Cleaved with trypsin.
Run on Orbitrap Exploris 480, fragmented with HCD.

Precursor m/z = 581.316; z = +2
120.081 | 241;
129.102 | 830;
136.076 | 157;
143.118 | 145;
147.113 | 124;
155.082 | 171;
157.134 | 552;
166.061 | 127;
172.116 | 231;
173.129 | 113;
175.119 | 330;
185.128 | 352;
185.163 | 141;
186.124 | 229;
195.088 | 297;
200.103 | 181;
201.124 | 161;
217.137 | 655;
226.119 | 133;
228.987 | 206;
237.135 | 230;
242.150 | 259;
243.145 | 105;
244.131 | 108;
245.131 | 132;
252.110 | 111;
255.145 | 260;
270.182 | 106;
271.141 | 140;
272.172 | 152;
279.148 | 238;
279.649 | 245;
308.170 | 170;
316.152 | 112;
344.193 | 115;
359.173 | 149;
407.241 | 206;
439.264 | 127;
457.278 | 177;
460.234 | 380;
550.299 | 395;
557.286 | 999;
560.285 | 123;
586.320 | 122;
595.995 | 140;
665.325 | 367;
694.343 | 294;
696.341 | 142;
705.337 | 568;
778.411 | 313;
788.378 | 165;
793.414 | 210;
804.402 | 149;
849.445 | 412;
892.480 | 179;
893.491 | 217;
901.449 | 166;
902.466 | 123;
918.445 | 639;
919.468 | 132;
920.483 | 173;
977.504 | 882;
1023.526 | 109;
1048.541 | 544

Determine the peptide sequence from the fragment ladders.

Precursor (2+) at m/z 581.316: neutral mass 1160.617 Da.

y ions: C-terminus first, starting mass water plus a proton (19.018):
y1 175.119: +156.101 = R
y? 550.299: +375.180 = an unassigned stretch
y? 665.325: +115.026 = D
y? 778.411: +113.086 = L/I
y? 849.445: +71.034 = A
y? 920.483: +71.038 = A
y? 977.504: +57.021 = G
y? 1048.541: +71.037 = A
From the last y ion to the intact peptide (MH+): 113.08 = L/I

From a start of one proton (1.007), the b ions read from the N-terminal end:
b2 185.128: +184.121 = a gap that may be A + L/I (this step gives no order)
b3 242.150: +57.022 = G

That gives LAGAALD<375.180>R; these steps do not settle the rest. Each L may be isoleucine.

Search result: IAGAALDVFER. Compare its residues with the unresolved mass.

375.180 Da is VFE, whose residues add up to 375.179.
Calculated mass 1160.619 Da; observed 1160.617 Da.

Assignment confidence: near certain
Peak annotations: 120.081 [immonium F] | 157.134 [a2] | 175.119 [y1] | 185.128 [b2] | 200.103 [AGA internal] | 242.150 [b3] | 271.141 [AGAA internal] | 550.299 [y4] | 665.325 [y5] | 778.411 [y6] | 849.445 [y7] | 902.466 [y8-H2O] | 920.483 [y8] | 977.504 [y9] | 1048.541 [y10]
Probable co-eluting peptide: KGGTIEDSILVHGLVLDKEVVHPGMPR (5+), giving 186.124 [b2] | 243.145 [b3] | 272.172 [y2] | 344.193 [b4] | 457.278 [b5] | 460.234 [y4] | 557.286 [y5] | 586.320 [b6] | 694.343 [y6] | 788.378 [b8] | 793.414 [y7] | 892.480 [y8]